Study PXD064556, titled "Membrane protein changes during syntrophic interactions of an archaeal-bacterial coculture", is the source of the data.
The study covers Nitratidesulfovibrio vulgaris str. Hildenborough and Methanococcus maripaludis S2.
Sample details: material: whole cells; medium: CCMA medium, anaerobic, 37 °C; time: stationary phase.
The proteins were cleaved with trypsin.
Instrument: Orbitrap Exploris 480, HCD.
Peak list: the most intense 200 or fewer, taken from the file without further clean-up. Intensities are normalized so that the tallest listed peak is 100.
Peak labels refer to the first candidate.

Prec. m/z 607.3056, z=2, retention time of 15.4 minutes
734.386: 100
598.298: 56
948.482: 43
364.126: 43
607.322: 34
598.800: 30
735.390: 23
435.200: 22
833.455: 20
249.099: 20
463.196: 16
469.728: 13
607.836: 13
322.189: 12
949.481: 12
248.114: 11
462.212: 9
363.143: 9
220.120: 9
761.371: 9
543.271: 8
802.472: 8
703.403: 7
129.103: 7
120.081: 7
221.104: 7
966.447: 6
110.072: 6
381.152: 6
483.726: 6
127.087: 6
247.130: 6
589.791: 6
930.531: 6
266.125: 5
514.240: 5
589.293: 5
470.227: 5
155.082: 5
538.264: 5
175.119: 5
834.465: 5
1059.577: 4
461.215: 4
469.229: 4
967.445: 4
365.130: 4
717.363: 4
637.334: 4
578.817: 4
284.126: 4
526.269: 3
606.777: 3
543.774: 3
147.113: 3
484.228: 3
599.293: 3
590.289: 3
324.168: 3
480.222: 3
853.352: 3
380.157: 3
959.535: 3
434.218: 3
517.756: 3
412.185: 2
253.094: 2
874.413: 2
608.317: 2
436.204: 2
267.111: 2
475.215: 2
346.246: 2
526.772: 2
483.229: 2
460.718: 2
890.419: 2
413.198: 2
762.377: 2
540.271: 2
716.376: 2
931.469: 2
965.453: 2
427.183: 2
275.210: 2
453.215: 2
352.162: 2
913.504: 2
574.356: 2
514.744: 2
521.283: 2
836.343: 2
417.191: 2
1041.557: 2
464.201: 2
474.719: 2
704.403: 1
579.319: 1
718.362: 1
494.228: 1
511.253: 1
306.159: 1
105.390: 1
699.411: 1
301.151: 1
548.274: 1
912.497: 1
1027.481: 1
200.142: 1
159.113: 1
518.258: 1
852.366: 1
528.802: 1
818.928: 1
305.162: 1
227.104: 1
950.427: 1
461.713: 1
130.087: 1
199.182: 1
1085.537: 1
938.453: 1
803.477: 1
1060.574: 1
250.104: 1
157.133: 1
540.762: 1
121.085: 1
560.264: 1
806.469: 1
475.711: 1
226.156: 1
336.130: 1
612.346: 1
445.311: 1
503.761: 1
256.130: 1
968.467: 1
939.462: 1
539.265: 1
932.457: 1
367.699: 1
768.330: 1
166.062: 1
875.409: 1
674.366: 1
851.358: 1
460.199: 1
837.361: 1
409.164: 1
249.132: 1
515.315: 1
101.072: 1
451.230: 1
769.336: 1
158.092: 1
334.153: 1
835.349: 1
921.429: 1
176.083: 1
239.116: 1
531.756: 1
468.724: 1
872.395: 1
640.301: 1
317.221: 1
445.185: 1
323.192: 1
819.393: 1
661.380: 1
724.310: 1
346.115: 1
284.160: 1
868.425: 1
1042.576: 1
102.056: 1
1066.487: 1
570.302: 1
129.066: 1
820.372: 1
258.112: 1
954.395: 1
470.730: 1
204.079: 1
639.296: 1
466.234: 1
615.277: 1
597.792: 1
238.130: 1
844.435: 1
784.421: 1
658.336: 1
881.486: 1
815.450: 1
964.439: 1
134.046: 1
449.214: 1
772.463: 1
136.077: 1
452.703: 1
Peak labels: 175.119 [y1 +R] | 322.189 [y2 +F] | 451.230 [y3 +E] | 538.264 [y4 +S] | 637.334 [y5 +V] | 734.386 [y6 +P] | 367.699 [y6^2] | 833.455 [y7 +V] | 948.482 [y8 +D] | 1085.537 [y9 +H] | 543.271 [y9^2] | 266.125 [b2 +QH] | 381.152 [b3 +D] | 480.222 [b4 +V] | 158.092 [y1-NH3] | 305.162 [y2-NH3] | 716.376 [y6-H2O] | 717.363 [y6-NH3] | 815.450 [y7-H2O] | 466.234 [y8-NH3^2] | 248.114 [b2-H2O] | 249.099 [b2-NH3] | 363.143 [b3-H2O] | 364.126 [b3-NH3] | 462.212 [b4-H2O] | 463.196 [b4-NH3] | 658.336 [b6-H2O] | 874.413 [b8-H2O] | 101.072 [a1] | 238.130 [a2] | 598.298 [prec-H2O^2] | 253.094 [internal HD] | 284.160 [internal PVS] | 352.162 [internal HDV] | 449.214 [internal HDVP] | 102.056 [imm E] | 110.072 [imm H] | 120.081 [imm F] | 121.085 [imm F isotope] | 250.104 [b2-NH3 isotope] | 323.192 [y2 isotope] | 365.130 [b3-NH3 isotope] | 464.201 [b4-NH3 isotope] | 539.265 [y4 isotope] | 543.774 [y9^2 isotope] | 598.800 [prec-H2O^2 isotope] | 718.362 [y6-NH3 isotope] | 735.390 [y6 isotope] | 834.465 [y7 isotope] | 875.409 [b8-H2O isotope] | 949.481 [y8 isotope]
Best match: QHDVPVSEFR
How sure: confident
Alternative assignments: none found
Modified residues: none
Molecular formula: C53H80N16O17
Explained intensity: 57%
Backbone bonds with an ion: 9 of 9
From protein: Uracil phosphoribosyltransferase (upp, Q72DA4)
Position in protein: 20-29
Organism: Nitratidesulfovibrio vulgaris
Observed mass: 1212.597 Da
Residues the ladder does not order: none